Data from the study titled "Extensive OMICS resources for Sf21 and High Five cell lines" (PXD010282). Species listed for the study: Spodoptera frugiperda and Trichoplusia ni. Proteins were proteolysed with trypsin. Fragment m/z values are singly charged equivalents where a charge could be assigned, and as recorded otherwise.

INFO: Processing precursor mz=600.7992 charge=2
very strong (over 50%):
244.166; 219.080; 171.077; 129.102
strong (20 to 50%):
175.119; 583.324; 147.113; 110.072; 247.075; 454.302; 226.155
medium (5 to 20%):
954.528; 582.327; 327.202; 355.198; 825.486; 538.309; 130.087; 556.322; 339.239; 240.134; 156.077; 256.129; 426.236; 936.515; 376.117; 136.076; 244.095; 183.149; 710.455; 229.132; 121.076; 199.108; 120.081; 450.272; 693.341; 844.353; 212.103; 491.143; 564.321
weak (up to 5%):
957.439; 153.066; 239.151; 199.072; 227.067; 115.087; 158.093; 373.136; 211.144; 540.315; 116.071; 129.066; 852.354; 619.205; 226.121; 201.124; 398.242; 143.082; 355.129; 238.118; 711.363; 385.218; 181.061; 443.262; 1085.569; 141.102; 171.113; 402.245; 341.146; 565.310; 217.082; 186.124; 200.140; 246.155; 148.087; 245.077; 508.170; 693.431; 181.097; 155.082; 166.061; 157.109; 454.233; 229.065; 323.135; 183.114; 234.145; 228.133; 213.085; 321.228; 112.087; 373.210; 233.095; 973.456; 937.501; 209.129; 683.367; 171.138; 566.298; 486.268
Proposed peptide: DMEDQKPIPK
Posterior probability: 99%
PTMs: none
Molecular formula: C51H85N13O18S
Share of listed intensity explained: 47%
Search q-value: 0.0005
Neutral mass: 1199.584 Da
Peak labels: 147.113 -> y1 | 244.166 -> y2 | 454.302 -> y4 | 710.455 -> y6 | 825.486 -> y7 | 954.528 -> y8 | 1085.569 -> y9 | 247.075 -> b2 | 376.117 -> b3 | 491.143 -> b4 | 619.205 -> b5 | 844.353 -> b7 | 957.439 -> b8 | 129.102 -> y1-H2O | 130.087 -> y1-NH3 | 226.155 -> y2-H2O | 339.239 -> y3-H2O | 693.431 -> y6-NH3 | 936.515 -> y8-H2O | 937.501 -> y8-NH3 | 229.065 -> b2-H2O | 219.080 -> a2 | 373.136 -> internal EDQ